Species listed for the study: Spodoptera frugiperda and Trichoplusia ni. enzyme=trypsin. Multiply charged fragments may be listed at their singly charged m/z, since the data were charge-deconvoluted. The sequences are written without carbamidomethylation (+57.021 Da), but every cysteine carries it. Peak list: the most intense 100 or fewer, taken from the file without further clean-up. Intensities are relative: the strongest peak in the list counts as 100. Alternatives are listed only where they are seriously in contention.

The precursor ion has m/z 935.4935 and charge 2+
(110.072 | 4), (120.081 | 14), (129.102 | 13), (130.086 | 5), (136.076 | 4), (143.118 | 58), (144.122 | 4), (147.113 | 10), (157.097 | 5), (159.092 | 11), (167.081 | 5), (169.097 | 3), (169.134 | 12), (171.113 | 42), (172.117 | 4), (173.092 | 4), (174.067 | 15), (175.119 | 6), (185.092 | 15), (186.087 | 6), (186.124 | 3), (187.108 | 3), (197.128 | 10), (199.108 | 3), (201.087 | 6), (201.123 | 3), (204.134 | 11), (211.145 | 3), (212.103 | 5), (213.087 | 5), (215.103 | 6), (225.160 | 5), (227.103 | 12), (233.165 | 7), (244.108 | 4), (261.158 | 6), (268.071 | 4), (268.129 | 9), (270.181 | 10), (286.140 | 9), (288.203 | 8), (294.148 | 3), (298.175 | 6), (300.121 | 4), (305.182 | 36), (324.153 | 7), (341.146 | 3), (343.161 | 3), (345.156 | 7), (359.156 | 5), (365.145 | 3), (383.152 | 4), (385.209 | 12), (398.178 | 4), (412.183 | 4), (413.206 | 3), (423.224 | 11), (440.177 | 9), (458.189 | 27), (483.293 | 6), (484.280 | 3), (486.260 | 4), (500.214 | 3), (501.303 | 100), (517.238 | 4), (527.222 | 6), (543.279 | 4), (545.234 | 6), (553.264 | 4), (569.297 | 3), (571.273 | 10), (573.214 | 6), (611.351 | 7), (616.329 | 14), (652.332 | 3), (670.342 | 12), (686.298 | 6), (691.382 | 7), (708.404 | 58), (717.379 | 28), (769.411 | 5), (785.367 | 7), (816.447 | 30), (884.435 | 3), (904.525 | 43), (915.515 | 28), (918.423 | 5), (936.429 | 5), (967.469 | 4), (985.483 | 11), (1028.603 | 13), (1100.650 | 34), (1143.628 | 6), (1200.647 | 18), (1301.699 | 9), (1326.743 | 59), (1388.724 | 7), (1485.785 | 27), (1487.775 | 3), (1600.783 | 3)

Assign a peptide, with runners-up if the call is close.
GIVDPSTGDIVVTDPVTGK 99%

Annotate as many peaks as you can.
y5 = 501.30 | a2 = 143.12 | b2 = 171.11 | y3 = 305.18 | y8 = 816.45 | y9 = 915.52 | y7 = 717.38 | internal PSTGD = 458.19 | y15 = 1485.79 | y12 = 1200.65 | internal PS = 185.09 | y6 = 616.33 | y1-18 = 129.10 | y10 = 1028.60 | b7 = 670.34 | b4 = 385.21 | internal PV-28 = 169.13 | y2 = 204.13 | b3 = 270.18 | y1 = 147.11 | internal PSTGDI = 571.27 | internal PV = 197.13 | y13 = 1301.70 | internal PST = 286.14 | internal PST-18 = 268.13 | y14 = 1388.72 | internal VD = 215.10 | internal PVT = 298.18 | y5-18 = 483.29 | y11 = 1143.63 | internal PS-18 = 167.08 | internal PS-28 = 157.10 | internal DP = 213.09 | y1-17 = 130.09 | a2 iso1 = 144.12 | internal DPS = 300.12 | b2 iso1 = 172.12 | internal VTDP = 413.21 | b7-18 = 652.33 | internal PSTG = 343.16 | y5-17 = 484.28 | y2-17 = 187.11 | b6 = 569.30 | y2-18 = 186.12 | internal VT = 201.12

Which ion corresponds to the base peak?
The signal at m/z 501.303 corresponds to y5, namely the last 5 residues (PVTGK), charge 1+.